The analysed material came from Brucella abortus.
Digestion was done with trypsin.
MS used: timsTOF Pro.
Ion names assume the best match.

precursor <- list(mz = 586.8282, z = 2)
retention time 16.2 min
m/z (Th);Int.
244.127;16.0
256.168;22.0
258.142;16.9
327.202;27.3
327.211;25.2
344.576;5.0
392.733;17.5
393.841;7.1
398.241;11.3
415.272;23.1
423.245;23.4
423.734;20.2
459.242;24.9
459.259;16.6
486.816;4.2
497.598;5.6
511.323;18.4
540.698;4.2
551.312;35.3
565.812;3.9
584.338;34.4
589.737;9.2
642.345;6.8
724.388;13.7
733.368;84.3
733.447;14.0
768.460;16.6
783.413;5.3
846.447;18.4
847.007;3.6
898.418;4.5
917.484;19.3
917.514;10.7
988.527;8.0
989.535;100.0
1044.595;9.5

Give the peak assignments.
- 256.168: b3
- 258.142: y2-H2O
- 327.202: b4
- 423.734: y7²⁺
- 459.259: y8²⁺
- 511.323: b6
- 551.312: y10²⁺
- 733.368: y6
- 768.460: b8
- 846.447: y7
- 917.484: y8
- 988.527: y9

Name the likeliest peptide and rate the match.
  ALAAIAKEEEK, 99%

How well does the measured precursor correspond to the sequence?
Theory gives m/z 586.8297; the error is then -2.6 ppm.

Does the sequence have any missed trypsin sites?
1, namely after K7.

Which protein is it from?
3-dehydroquinate dehydratase (aroQ, P0C101), residues 139 to 149.